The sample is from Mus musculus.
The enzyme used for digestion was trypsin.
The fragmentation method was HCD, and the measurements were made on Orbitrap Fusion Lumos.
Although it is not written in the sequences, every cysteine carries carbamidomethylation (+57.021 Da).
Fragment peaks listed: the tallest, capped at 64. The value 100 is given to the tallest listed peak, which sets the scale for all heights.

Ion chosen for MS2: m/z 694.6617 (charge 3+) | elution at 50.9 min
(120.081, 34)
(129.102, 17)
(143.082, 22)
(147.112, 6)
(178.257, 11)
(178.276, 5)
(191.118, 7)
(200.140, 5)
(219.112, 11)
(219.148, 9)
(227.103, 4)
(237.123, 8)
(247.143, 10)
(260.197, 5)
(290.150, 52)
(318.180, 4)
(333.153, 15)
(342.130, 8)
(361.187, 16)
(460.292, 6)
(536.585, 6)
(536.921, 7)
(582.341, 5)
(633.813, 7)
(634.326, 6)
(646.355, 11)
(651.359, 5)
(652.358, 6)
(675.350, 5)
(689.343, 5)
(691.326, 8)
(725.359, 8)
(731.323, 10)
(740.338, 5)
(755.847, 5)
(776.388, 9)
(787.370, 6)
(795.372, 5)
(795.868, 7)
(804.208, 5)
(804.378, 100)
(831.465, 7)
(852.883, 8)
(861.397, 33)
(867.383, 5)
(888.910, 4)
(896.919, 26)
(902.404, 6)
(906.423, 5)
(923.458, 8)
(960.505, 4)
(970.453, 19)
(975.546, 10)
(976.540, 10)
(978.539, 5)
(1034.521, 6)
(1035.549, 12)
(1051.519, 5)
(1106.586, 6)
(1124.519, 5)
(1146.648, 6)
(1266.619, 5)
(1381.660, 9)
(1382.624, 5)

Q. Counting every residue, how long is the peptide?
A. 19 residues long.

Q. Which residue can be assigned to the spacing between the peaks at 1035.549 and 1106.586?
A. Peak-to-peak difference 71.037; matches alanine (A), residue mass 71.037.

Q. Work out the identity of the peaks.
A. 147.11 -> y1; 460.29 -> y4; 646.36 -> y6; 831.47 -> y8; 978.54 -> y9; 1035.55 -> y10; 1106.59 -> y11; 1266.62 -> y12; 633.81 -> y12^2; 1381.66 -> y13; 691.33 -> y13^2; 755.85 -> y14^2; 804.38 -> y15^2; 861.40 -> y16^2; 896.92 -> y17^2; 970.45 -> y18^2; 143.08 -> b1; 290.15 -> b2; 361.19 -> b3; 129.10 -> y1-H2O; 795.37 -> y15-H2O^2; 795.87 -> y15-NH3^2; 852.88 -> y16-NH3^2; 191.12 -> int FA-CO; 200.14 -> int AK; 219.11 -> int FA; 227.10 -> int PE; 333.15 -> int FAN; 342.13 -> int PED; 120.08 -> Imm-F

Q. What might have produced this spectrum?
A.
- [Carbamyl]-VFANPEDCAGFGKGENAKK [85%]

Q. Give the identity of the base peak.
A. The ion y15^2 gives the peak at m/z 804.378; it corresponds to the last 15 residues (PEDCAGFGKGENAKK), charge 2+.

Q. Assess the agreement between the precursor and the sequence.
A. The m/z calculates to 694.6618, so the error is -0.2 ppm.

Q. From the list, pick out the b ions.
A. b1, b2 and b3.